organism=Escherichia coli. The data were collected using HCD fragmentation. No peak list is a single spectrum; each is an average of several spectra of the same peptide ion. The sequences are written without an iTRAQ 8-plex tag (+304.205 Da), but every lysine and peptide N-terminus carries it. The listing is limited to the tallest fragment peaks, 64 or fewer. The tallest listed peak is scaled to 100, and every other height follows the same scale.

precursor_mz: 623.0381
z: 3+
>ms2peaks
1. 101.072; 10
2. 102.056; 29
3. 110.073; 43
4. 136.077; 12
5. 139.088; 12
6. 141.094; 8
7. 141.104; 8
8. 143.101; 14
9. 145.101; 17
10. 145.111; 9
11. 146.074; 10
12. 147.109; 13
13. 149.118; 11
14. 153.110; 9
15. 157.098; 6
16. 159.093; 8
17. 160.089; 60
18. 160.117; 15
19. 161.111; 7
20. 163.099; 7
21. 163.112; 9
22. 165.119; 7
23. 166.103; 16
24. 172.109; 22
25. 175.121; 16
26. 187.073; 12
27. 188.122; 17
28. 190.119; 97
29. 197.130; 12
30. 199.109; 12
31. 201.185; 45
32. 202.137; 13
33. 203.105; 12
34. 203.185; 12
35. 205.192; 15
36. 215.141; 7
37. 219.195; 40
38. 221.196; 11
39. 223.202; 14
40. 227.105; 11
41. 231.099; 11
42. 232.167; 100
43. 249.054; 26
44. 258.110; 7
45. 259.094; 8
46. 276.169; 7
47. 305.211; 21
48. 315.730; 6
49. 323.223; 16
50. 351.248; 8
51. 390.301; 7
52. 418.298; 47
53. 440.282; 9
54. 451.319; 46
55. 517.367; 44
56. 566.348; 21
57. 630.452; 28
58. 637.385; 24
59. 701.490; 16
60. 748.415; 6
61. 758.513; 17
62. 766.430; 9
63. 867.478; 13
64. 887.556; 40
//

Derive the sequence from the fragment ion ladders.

The neutral mass is 1866.092 Da for the 3+ precursor at m/z 623.0381.

y ladder, read from the C-terminal end, beginning with water plus a proton (19.018):
y1 451.319: +432.301 = K(+304.21)
y2 566.348: +115.029 = D
y3 637.385: +71.037 = A
y4 766.430: +129.045 = E
y5 867.478: +101.048 = T
From the last y ion up to MH+: 999.62 = a gap, not read here

The b ions, taken from the N-terminus, build up from a proton (1.007):
b1 418.298: +417.291 = L/I with the terminal +304.21
b2 517.367: +99.069 = V
b3 630.452: +113.085 = L/I
b4 701.490: +71.038 = A
b5 758.513: +57.023 = G
b6 887.556: +129.043 = E

Between the cleavages of b 887.556 and y 867.478, by the precursor mass: 113.07 = L/I

Match = IVIAGEITEADK, mass (calc.) = 1866.092 Da. The ladders do not distinguish L from I.

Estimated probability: 0.99
Matched peaks: 102.056 = imm. E | 258.110 = internal AGE | 305.211 = cleaved tag | 390.301 = a1 | 418.298 = b1 | 451.319 = y1 | 517.367 = b2 | 566.348 = y2 | 630.452 = b3 | 637.385 = y3 | 701.490 = b4 | 748.415 = y4-H2O | 758.513 = b5 | 766.430 = y4 | 867.478 = y5 | 887.556 = b6